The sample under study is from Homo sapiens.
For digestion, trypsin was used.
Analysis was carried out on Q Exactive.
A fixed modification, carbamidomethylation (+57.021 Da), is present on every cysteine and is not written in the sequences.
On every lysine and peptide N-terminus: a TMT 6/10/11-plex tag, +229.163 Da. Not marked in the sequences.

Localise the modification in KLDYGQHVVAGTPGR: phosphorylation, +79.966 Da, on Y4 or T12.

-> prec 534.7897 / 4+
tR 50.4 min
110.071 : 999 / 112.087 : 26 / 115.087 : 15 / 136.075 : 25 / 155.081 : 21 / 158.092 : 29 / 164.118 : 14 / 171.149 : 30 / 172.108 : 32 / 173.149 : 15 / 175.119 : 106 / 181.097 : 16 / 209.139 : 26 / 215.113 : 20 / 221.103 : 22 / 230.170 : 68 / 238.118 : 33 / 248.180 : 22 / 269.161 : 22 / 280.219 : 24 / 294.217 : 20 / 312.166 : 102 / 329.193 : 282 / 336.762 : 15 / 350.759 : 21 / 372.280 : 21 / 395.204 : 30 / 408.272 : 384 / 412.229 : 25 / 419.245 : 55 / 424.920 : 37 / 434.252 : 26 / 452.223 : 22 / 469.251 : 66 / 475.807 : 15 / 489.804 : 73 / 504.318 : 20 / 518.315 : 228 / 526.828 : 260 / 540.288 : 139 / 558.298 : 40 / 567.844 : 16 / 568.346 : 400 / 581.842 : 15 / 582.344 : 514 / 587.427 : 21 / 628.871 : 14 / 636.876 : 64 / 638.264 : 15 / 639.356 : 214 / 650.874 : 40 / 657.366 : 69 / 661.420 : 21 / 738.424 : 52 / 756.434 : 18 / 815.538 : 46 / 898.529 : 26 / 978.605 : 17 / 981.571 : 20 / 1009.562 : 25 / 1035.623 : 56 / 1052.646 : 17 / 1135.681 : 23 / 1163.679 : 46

The site is T12, that is, KLDYGQHVVAGT(ph)PGR. When tested against b4++ at 489.804, b5++ at 518.315 and b6++ at 582.344, the placement at T12 holds and the placement at Y4 does not.

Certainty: 0.99
Fragment matches: 175.119 y1 | 329.193 y3 | 638.264 y6 | 587.427 b1 | 294.217 b1++ | 350.759 b2++ | 815.538 b3 | 408.272 b3++ | 978.605 b4 | 489.804 b4++ | 1035.623 b5 | 518.315 b5++ | 1163.679 b6 | 582.344 b6++ | 650.874 b7++ | 434.252 b7+++ | 158.092 y1-NH3 | 215.113 y2-NH3 | 312.166 y3-NH3 | 412.229 y4-H3PO4 | 469.251 y5-H3PO4 | 540.288 y6-H3PO4 | 639.356 y7-H3PO4 | 738.424 y8-H3PO4 | 1135.681 a6 | 155.081 PG internal | 110.071 imm. H | 112.087 imm. R-NH3 | 136.075 imm. Y | 230.170 whole tag